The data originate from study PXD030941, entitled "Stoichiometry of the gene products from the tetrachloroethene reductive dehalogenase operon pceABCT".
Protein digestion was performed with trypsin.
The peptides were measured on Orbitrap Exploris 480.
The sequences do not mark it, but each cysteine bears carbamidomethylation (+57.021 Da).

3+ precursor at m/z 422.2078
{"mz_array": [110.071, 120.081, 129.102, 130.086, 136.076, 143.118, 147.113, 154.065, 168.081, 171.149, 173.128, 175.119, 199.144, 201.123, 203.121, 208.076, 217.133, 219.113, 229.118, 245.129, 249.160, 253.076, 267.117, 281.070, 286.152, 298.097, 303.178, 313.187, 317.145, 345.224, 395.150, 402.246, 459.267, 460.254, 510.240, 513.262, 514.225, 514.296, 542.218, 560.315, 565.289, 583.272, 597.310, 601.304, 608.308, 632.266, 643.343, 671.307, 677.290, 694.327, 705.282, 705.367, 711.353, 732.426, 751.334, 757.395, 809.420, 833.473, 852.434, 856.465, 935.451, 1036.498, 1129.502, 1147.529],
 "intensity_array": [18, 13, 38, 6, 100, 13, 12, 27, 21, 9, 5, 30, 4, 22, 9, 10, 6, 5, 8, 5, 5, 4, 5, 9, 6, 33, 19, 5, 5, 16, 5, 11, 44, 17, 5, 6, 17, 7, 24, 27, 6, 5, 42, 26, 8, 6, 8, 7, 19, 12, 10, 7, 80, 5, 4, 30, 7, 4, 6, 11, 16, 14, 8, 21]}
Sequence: GGYMVGVSTTHR
Confidence: likely, 75%
Neutral mass: 1263.602 Da
Identified fragments: 175.119 is y1, 601.304 is y5, 757.395 is y7, 856.465 is y8, 110.071 is imm. H, 136.076 is imm. Y